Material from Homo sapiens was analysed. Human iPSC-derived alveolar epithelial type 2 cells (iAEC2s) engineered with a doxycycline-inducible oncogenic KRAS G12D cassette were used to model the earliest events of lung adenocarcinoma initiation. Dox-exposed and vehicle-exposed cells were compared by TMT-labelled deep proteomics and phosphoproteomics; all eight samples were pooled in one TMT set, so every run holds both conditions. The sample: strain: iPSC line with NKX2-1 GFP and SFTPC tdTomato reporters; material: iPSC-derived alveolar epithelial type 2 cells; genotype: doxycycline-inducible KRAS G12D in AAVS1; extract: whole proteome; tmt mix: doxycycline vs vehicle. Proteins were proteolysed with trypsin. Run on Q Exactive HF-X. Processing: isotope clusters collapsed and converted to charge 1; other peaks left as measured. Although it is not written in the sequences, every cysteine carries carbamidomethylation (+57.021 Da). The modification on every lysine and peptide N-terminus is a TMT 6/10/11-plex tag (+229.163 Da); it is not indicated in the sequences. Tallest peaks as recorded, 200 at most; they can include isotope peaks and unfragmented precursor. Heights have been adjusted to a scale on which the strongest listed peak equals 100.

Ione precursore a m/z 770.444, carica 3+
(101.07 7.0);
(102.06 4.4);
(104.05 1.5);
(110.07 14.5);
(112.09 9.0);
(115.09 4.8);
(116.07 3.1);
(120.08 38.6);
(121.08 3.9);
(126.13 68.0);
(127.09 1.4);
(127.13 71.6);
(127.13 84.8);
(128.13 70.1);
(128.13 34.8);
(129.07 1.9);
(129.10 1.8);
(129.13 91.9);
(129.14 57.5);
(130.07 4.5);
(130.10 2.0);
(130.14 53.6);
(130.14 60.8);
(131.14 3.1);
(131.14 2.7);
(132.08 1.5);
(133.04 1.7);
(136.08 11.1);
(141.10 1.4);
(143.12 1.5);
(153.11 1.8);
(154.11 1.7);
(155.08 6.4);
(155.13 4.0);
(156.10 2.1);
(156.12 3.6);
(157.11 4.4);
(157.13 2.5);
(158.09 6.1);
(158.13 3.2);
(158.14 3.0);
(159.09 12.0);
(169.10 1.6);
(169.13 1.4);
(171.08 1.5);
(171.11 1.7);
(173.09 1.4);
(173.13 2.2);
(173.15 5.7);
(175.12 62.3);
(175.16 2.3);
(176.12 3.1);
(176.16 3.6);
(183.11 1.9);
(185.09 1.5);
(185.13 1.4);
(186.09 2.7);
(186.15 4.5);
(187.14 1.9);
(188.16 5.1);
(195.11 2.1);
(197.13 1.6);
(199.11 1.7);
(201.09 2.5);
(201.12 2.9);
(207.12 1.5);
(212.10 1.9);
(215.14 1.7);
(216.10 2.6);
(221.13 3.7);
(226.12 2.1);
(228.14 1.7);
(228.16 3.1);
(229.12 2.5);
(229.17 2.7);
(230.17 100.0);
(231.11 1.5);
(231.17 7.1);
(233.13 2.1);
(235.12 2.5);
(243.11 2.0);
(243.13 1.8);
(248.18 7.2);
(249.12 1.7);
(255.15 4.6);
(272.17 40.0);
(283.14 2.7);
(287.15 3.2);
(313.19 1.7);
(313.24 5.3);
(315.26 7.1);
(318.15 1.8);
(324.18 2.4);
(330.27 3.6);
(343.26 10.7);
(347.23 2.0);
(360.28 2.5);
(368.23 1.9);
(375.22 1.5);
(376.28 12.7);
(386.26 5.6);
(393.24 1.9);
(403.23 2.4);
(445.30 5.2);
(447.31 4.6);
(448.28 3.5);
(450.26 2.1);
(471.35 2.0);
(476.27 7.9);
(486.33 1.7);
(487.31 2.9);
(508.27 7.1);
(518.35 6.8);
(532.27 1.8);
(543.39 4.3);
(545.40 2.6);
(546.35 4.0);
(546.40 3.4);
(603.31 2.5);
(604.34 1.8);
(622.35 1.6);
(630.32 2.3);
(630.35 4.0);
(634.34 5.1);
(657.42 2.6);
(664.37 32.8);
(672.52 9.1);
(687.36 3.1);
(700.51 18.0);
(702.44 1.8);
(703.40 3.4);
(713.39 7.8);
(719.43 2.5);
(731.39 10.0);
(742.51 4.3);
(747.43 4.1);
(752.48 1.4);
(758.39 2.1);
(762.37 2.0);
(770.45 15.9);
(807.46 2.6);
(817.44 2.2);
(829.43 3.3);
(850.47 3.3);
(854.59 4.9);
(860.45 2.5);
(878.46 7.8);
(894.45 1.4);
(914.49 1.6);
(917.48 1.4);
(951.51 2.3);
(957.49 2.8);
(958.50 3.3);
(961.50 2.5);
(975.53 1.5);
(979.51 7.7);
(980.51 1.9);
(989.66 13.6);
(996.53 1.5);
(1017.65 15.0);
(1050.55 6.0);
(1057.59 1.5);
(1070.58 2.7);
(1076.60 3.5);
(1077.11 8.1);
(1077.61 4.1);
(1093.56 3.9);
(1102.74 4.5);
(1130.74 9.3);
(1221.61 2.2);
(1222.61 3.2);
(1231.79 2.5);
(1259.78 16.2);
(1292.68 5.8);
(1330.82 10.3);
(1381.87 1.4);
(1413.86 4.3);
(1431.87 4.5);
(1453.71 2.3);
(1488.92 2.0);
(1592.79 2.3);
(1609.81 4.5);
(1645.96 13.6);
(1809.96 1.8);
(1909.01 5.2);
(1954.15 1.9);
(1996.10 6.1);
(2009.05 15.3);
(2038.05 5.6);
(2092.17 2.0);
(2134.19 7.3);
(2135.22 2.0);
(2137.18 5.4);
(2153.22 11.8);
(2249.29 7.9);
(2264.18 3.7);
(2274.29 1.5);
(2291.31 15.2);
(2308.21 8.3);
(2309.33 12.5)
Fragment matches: y1 +R = 175.12; y4 +WFR = 664.37; y6 +VD = 878.46; y7 +T = 979.51; y8 +A = 1050.55; y10 +LE = 1292.68; y13 +PGY = 1609.81; b1 +L = 343.26; b2 +K = 700.51; b4 +PG = 854.59; b5 +Y = 1017.65; b6 +L = 1130.74; b7 +E = 1259.78; b8 +A = 1330.82; b9 +T = 1431.87; b11 +VD = 1645.96; y1-H2O = 157.11; y1-NH3 = 158.09; y4-NH3++ = 324.18; y5-NH3 = 762.37; y6-H2O = 860.45; y7-H2O = 961.50; y13-NH3 = 1592.79; y14-NH3++ = 975.53; b9-H2O = 1413.86; a1 = 315.26; a2 = 672.52; a5 = 989.66; a6 = 1102.74; a7 = 1231.79; parent = 2309.33; int(PGY) = 318.15; E immonium = 102.06; R-NH3 immonium = 112.09; F immonium = 120.08; Y immonium = 136.08; W immonium = 159.09; intact tag = 230.17; reporter ion = 126.13; reporter ion = 127.13; reporter ion = 127.13; reporter ion = 128.13; reporter ion = 128.13; reporter ion = 129.13; reporter ion = 129.14; reporter ion = 130.14; reporter ion = 130.14; reporter ion = 131.14; reporter ion = 131.14; F immonium 13C = 121.08; y1 13C = 176.12; intact tag 13C = 231.17; y7 13C = 980.51
Candidates:
1. LKPGYLEATVDWFRR (firm)
Elemental formula: C103[13C]8H171N25[15N]2O26
Explained intensity: 66%
Bond coverage: 10 of 14
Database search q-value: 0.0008
Species: Homo sapiens
Order taken from the database: P3-G4, V10-D11, W12-R14